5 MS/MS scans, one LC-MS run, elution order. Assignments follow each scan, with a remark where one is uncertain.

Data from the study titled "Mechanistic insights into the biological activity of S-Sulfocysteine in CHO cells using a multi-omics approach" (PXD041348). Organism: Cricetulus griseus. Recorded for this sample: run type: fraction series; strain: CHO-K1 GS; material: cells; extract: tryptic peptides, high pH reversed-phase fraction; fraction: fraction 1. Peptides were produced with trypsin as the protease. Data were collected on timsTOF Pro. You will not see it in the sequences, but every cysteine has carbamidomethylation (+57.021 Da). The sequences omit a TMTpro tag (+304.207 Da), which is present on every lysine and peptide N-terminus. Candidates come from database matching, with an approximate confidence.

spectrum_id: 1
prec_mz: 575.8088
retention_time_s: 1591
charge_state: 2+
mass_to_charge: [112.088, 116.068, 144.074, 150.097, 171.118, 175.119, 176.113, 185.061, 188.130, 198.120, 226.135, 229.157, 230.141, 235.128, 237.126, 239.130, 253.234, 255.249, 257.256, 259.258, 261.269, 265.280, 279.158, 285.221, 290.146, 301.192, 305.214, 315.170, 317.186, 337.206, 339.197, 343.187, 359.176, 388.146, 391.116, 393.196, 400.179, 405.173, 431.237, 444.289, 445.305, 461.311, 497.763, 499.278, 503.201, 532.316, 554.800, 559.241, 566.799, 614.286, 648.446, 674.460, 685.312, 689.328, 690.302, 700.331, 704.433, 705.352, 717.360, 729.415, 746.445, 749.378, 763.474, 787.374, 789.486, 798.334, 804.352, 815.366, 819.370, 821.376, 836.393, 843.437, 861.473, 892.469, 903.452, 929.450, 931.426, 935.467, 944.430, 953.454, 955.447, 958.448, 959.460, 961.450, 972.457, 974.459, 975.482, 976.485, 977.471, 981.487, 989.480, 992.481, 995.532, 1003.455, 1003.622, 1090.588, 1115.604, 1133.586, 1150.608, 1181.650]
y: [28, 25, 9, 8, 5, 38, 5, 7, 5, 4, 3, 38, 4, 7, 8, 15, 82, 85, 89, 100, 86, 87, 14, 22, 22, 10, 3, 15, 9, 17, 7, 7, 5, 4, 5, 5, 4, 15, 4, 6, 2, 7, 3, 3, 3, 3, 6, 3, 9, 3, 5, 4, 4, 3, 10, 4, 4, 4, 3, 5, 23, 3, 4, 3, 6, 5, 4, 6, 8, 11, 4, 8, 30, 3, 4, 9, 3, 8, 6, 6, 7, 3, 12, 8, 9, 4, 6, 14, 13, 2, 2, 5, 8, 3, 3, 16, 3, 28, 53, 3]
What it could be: no confident match

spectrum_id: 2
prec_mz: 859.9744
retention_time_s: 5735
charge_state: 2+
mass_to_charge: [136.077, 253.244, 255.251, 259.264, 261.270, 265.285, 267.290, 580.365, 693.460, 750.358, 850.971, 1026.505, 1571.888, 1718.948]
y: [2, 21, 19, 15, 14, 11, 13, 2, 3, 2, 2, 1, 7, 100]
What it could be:
  SDQDYILKE - good, 90%
PTMs: only the fixed ones; Calculated monoisotopic mass: 1717.9384 Da; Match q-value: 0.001; Protein: Proliferation-associated protein 2G4 (Pa2g4, G3HRK0); Peptide ends: one end was not made by the enzyme
Fragment annotation:
y2: 580.365
b4: 750.358
b6: 1026.505
b8: 1571.888
precursor-H2O++: 850.971
precursor: 1718.948
Y immonium: 136.077

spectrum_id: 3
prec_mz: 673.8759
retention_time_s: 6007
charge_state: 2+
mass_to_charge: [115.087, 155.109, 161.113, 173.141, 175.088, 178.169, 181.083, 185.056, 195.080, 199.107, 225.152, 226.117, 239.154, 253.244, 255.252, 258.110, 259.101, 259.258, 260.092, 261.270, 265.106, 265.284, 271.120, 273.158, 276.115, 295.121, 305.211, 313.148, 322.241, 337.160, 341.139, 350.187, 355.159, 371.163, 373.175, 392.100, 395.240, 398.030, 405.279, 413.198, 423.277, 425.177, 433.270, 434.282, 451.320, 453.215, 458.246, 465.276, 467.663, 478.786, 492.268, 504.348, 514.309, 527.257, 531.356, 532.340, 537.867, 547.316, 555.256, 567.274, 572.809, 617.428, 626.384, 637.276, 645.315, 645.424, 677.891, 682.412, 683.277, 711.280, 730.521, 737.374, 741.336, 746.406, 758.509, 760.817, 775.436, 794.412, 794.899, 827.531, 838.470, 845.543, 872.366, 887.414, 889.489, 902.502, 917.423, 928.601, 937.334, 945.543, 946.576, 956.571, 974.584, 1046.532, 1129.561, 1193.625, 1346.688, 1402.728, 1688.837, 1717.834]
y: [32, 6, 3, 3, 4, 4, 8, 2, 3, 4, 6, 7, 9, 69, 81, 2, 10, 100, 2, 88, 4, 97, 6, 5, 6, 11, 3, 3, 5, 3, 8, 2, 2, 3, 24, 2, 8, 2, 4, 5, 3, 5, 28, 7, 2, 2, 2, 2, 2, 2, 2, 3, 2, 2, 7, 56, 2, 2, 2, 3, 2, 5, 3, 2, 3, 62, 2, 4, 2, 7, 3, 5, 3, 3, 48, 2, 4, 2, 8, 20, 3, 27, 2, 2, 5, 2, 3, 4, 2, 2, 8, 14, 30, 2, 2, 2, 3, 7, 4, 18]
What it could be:
  QVLLSEPQE - firm, 99%
PTMs: only the fixed ones; Calculated monoisotopic mass: 1345.7414 Da; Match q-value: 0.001; Protein: Acylamino-acid-releasing enzyme (Apeh, G3H8F2); Peptide ends: one end was not made by the enzyme
Fragment annotation:
y2: 276.115
y3: 373.175
b1: 433.270
b2: 532.340
b3: 645.424
b4: 758.509
b5: 845.543
b6: 974.584
y2-H2O: 258.110
y3-H2O: 355.159
b5-H2O: 827.531
b6-H2O: 956.571
a1: 405.279
a2: 504.348
a3: 617.428

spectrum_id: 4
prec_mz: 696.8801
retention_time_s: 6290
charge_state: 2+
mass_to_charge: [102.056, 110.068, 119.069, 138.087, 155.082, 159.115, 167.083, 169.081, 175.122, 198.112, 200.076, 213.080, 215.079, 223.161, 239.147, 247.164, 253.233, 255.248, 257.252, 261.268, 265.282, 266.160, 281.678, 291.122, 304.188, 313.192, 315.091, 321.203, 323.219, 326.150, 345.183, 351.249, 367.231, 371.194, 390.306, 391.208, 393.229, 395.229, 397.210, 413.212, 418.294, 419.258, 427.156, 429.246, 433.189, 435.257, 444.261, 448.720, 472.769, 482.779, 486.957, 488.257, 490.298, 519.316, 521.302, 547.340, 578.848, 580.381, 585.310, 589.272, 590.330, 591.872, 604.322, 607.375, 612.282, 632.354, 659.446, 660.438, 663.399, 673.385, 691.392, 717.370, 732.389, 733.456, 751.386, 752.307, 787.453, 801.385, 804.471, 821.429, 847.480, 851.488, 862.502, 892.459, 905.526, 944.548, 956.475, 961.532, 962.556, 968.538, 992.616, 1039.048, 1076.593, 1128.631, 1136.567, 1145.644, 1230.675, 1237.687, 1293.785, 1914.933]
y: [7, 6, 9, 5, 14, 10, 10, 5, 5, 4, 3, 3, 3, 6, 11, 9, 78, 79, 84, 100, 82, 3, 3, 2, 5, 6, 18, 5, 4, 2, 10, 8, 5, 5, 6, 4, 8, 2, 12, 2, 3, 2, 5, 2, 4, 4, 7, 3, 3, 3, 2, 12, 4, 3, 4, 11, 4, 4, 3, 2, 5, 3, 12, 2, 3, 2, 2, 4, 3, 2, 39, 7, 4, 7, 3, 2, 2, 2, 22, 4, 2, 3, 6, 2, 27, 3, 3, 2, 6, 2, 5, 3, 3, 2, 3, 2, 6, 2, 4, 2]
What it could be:
  IEGSITGPSVE - fair, 65%
Fragment annotation:
y6: 589.272
b1: 418.294
b2: 547.340
b4: 691.392
b5: 804.471
b6: 905.526
b7: 962.556
b4-H2O: 673.385
b7-H2O: 944.548
b9-H2O: 1128.631
a1: 390.306
a4: 663.399
E immonium: 102.056

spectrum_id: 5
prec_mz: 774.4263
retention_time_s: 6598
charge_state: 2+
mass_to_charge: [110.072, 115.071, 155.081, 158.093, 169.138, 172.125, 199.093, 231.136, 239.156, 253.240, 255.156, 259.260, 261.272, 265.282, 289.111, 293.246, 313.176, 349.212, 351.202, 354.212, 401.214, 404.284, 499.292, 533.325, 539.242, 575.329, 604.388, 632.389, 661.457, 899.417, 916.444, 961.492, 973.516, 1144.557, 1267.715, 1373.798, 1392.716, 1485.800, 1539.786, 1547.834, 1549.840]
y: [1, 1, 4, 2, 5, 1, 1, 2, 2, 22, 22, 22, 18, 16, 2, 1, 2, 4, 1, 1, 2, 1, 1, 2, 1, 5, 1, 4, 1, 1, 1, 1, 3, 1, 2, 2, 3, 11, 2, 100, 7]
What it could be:
  VEVPEDFGPVR - tentative, 60%
Fragment annotation:
y5: 575.329
y8: 916.444
y10: 1144.557
b1: 404.284
b2: 533.325
b3: 632.389
b6: 973.516
y1-NH3: 158.093
y3-NH3: 354.212
y8-NH3: 899.417
a3: 604.388
precursor: 1547.834